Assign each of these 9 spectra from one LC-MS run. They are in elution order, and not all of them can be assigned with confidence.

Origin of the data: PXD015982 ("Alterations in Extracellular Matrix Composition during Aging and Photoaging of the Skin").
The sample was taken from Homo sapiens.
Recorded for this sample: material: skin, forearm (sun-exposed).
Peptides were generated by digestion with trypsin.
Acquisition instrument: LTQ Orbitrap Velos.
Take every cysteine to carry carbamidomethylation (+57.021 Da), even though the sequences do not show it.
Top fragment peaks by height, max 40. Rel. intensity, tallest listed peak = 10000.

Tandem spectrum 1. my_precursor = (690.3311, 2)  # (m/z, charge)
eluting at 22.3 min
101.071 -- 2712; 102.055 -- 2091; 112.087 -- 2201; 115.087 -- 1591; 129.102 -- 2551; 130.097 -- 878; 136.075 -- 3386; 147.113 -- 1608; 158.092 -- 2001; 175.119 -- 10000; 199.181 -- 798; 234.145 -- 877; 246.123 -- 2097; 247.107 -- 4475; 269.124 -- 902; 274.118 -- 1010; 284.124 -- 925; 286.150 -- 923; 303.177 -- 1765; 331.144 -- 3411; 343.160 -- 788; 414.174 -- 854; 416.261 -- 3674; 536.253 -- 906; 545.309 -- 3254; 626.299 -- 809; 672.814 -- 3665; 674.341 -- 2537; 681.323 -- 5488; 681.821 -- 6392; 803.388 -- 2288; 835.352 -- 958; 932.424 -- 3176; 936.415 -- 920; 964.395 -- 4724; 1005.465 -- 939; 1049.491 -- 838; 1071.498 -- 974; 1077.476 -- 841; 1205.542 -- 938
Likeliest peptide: QYREEEELQR (confidence 99%)
Calculated monoisotopic mass: 1378.6477 Da; Observed mass: 1378.648 Da
Assignments:
y1: 175.119
precursor-NH3++: 681.821
precursor-H2O++: 681.323
b7: 964.395
y3: 416.261
Y immonium: 136.075
y4: 545.309
y7: 932.424
a1: 101.071
y5: 674.341
y6: 803.388
R-NH3 immonium: 112.087
E immonium: 102.055
y1-NH3: 158.092
y2: 303.177
b2-H2O: 274.118
y8-NH3: 1071.498
b6: 835.352
b9: 1205.542
y2-NH3: 286.150
y8-NH3++: 536.253
b8: 1077.476
a8: 1049.491
y9++: 626.299

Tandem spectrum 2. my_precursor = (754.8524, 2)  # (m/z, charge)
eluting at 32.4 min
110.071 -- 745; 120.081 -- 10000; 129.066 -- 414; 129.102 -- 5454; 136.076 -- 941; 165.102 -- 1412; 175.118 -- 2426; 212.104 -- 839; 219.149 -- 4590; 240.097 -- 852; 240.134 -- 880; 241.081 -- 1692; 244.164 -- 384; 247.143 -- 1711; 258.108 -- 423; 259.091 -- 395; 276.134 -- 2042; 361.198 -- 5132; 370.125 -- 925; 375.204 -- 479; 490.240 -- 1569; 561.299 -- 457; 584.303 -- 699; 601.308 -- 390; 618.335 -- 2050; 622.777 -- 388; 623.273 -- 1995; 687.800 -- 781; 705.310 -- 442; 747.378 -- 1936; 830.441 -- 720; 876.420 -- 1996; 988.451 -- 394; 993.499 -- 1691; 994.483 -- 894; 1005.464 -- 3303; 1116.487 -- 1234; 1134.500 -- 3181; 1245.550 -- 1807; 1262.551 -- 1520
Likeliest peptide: VFQEEEEKEWR (confidence 99%)
Calculated monoisotopic mass: 1507.6943 Da; Observed mass: 1507.690 Da
Assignments:
F immonium: 120.081
y2: 361.198
a2: 219.149
y7: 1005.464
y8: 1134.500
y1: 175.118
y4: 618.335
internal FQ: 276.134
y6: 876.420
y9-NH3++: 623.273
y5: 747.378
y9-NH3: 1245.550
b2: 247.143
internal EE-H2O: 241.081
y3: 490.240
y9: 1262.551
y8-H2O: 1116.487
internal QE-H2O: 240.097
b3: 375.204
y10++: 705.310
internal QE: 258.108
internal EE: 259.091
y4-NH3: 601.308
y9-H2O++: 622.777

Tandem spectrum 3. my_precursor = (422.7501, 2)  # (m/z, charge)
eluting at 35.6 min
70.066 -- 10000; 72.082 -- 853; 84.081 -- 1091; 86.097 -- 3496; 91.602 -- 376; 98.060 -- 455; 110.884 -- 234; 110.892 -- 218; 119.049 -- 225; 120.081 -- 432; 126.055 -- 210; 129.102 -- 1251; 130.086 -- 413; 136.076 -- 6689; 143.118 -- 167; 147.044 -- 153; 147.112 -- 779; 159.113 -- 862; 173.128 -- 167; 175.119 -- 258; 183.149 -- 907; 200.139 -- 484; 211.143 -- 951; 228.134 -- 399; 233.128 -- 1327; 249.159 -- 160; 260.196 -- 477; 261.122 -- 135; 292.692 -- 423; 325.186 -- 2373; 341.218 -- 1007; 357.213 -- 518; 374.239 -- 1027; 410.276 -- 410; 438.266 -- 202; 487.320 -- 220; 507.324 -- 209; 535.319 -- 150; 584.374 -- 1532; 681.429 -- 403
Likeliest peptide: YPPINLK (confidence 99%)
Calculated monoisotopic mass: 843.4854 Da; Observed mass: 843.486 Da
Assignments:
P immonium: 70.066
Y immonium: 136.076
L/I immonium: 86.097
internal PIN: 325.186
y5: 584.374
a2: 233.128
y1-H2O: 129.102
K-NH3 immonium: 84.081
y3: 374.239
y6++: 341.218
internal PI: 211.143
internal PI-CO: 183.149
y1: 147.112
y3-NH3: 357.213
internal IN-CO: 200.139
y2: 260.196
y5++: 292.692
y1-NH3: 130.086
y6: 681.429
internal IN: 228.134
y4: 487.320
internal PINL: 438.266
internal PPINL: 535.319
b2: 261.122

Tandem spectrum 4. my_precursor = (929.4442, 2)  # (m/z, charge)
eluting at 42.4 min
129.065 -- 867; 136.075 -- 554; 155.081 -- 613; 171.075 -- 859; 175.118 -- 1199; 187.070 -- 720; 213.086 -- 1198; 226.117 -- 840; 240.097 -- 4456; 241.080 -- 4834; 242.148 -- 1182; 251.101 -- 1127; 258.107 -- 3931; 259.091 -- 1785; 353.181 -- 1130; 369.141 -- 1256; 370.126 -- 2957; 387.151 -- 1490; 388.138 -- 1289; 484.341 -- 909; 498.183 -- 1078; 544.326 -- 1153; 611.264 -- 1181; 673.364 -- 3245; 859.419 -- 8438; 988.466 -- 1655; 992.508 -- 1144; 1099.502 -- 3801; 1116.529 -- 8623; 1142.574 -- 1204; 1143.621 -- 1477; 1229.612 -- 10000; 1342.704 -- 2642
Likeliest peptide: EEEQLLQEGEEQQLR (confidence 99%)
Calculated monoisotopic mass: 1856.8752 Da; Observed mass: 1856.874 Da
Assignments:
y10: 1229.612
y9: 1116.529
y7: 859.419
b2-H2O: 241.080
internal EQ-H2O: 240.097
internal EQ: 258.107
y9-NH3: 1099.502
y5: 673.364
b3-H2O: 370.126
y11: 1342.704
b2: 259.091
y8: 988.466
internal EEQ: 387.151
b3: 388.138
internal EEQ-H2O: 369.141
y1: 175.118
internal QL: 242.148
b5-H2O: 611.264
y4: 544.326
b4-H2O: 498.183
internal EG: 187.070

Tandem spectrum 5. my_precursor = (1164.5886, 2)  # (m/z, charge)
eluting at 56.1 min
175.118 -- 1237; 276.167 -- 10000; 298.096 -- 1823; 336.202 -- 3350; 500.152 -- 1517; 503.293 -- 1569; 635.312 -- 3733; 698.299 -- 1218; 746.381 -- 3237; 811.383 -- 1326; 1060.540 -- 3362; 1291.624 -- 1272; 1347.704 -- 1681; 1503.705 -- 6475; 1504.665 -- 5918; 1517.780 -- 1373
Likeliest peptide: VVHCSDLGLTSVPTNIPFDTR (confidence 90%)
Calculated monoisotopic mass: 2327.1580 Da; Observed mass: 2327.163 Da
Assignments:
y2: 276.167
y5: 635.312
y9: 1060.540
b3: 336.202
internal HC: 298.096
y12: 1347.704
internal HCSD: 500.152
y14: 1517.780
b7: 811.383
y1: 175.118
b6: 698.299

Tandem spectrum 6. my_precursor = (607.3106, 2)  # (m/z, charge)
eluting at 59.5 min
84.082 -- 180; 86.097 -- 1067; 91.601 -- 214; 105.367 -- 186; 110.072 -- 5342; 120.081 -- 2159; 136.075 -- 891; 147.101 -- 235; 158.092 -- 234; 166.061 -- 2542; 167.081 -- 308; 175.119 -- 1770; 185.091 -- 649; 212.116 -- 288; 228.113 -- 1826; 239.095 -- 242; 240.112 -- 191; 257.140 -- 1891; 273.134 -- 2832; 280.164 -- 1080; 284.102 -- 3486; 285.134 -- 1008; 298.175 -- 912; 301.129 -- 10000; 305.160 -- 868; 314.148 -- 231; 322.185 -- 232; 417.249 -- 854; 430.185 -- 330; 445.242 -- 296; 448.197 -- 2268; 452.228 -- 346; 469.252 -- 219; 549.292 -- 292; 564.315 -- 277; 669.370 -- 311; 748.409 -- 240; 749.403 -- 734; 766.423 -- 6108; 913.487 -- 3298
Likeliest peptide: YHFPSLFFR (confidence 99%)
Calculated monoisotopic mass: 1212.6080 Da; Observed mass: 1212.607 Da
Assignments:
b2: 301.129
y6: 766.423
H immonium: 110.072
y7: 913.487
b3: 448.197
F immonium: 120.081
internal HF-CO: 257.140
y1: 175.119
internal PSL-H2O: 280.164
L/I immonium: 86.097
internal HF: 285.134
internal PSL: 298.175
Y immonium: 136.075
y2-NH3: 305.160
y6-NH3: 749.403
internal PS: 185.091
y3-NH3: 452.228
b3-H2O: 430.185
y5: 669.370
internal PS-H2O: 167.081
internal FPSL: 445.242
y6-H2O: 748.409
y1-NH3: 158.092
y2: 322.185
y3: 469.252

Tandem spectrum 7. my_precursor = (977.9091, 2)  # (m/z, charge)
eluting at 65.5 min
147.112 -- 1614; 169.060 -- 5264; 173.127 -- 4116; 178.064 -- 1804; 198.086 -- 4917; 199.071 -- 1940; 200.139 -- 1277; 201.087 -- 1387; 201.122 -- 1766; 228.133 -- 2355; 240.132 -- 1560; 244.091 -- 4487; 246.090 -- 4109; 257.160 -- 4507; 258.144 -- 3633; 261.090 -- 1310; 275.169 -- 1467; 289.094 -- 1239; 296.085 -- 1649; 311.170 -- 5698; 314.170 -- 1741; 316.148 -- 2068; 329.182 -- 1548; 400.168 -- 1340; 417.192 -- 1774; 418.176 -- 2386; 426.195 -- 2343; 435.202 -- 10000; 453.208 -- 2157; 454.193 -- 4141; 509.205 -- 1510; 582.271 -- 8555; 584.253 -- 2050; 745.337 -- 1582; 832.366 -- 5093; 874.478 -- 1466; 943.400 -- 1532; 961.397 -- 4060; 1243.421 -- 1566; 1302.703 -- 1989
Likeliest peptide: EGGLNMNFMESYFCQK (confidence 99%)
Calculated monoisotopic mass: 1953.8059 Da; Observed mass: 1953.804 Da
Assignments:
y3: 435.202
y4: 582.271
b2-H2O: 169.060
y6: 832.366
y2-H2O: 257.160
b3: 244.091
b5-NH3: 454.193
internal NM: 246.090
y7: 961.397
y2-NH3: 258.144
y3-NH3: 418.176
internal LN: 228.133
b5-H2O: 453.208
b6-H2O: 584.253
y3-H2O: 417.192
y1: 147.112
y5: 745.337
y7-H2O: 943.400
y2: 275.169
internal ME: 261.090
internal LN-CO: 200.139
internal CQ: 289.094

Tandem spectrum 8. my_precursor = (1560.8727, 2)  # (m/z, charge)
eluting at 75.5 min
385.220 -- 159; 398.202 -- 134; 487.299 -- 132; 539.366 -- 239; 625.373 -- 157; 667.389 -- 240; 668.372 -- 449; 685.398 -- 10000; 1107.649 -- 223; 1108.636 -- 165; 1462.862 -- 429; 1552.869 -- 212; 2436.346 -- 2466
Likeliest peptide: IGLVRPGTALELLEAQAATGFIVDPVSNLR (confidence 60%)
Observed mass: 3119.731 Da
Assignments:
y6: 685.398
b24: 2436.346
y6-NH3: 668.372
b14: 1462.862
y6-H2O: 667.389
b5: 539.366
b11: 1107.649
y3-NH3: 385.220
internal PVSN: 398.202

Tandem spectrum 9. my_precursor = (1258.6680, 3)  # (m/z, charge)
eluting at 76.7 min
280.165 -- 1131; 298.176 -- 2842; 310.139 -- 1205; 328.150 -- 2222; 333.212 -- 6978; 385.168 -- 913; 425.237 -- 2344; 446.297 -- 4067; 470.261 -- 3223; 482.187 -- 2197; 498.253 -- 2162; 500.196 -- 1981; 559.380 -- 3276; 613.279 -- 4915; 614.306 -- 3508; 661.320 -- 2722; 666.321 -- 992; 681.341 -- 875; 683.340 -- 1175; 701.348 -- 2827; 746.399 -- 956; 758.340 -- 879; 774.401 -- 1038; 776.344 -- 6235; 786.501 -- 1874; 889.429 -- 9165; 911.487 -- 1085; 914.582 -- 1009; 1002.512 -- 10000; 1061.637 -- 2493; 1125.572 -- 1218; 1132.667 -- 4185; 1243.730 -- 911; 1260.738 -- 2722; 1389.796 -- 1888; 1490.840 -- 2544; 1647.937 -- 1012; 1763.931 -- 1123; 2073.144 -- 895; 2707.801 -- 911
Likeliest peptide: DPETGLYLLPLSSTQSPLVDSATQQAFQNLLLSVK (confidence 90%)
Calculated monoisotopic mass: 3772.9775 Da; Observed mass: 3772.982 Da
Assignments:
b9: 1002.512
b8: 889.429
y3: 333.212
b7: 776.344
b6: 613.279
y10: 1132.667
y4: 446.297
y5: 559.380
internal PLS: 298.176
internal PETGLY: 661.320
y11: 1260.738
y28-H2O++: 1490.840
y9: 1061.637
internal PLVD: 425.237
internal PET: 328.150
b5-H2O: 482.187
internal PETGL: 498.253
b5: 500.196
y7: 786.501
internal PET-H2O: 310.139
internal PLS-H2O: 280.165
y8: 914.582
internal PETG: 385.168
b7-H2O: 758.340